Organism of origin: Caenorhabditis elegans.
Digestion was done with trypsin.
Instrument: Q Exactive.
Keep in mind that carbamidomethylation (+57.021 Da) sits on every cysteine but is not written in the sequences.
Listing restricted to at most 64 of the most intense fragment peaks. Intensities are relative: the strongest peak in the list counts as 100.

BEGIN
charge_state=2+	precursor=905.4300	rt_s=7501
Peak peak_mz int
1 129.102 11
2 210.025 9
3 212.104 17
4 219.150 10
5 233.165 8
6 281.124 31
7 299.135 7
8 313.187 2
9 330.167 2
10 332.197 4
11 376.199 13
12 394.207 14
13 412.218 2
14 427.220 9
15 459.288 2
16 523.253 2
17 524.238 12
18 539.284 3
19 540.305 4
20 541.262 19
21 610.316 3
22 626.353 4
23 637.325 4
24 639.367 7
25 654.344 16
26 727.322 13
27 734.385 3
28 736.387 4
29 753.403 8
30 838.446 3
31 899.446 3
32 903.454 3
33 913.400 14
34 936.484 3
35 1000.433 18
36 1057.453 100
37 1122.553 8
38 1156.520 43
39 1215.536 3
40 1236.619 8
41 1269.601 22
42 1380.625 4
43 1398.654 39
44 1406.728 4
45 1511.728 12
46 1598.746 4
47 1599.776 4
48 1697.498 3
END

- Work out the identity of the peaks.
  727.322 -> y6 | 913.400 -> y7 +W | 1000.433 -> y8 +S | 1057.453 -> y9 +G | 1156.520 -> y10 +V | 1269.601 -> y11 +L | 1398.654 -> y12 +E | 1511.728 -> y13 +I | 1598.746 -> y14 +S | 212.104 -> b2 +NP | 299.135 -> b3 +S | 412.218 -> b4 +I | 541.262 -> b5 +E | 654.344 -> b6 +L | 753.403 -> b7 +V | 1380.625 -> y12-H2O | 281.124 -> b3-H2O | 394.207 -> b4-H2O | 523.253 -> b5-H2O | 524.238 -> b5-NH3 | 637.325 -> b6-NH3 | 736.387 -> b7-NH3 | 626.353 -> a6 | 330.167 -> internal SIE | 427.220 -> internal PSIE | 540.305 -> internal PSIEL | 639.367 -> internal PSIELV

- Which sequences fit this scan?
  1. NPSIELVGSWTCAYGR [99%]

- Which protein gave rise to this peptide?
  Putative NipSnap protein K02D10.1 (K02D10.1, P34492), residues 344 to 359.

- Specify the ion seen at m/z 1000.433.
  Ion: y8. m/z: 1000.433. Corresponds to the last 8 residues (SWTCAYGR), charge 1+.

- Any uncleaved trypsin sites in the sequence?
  Zero.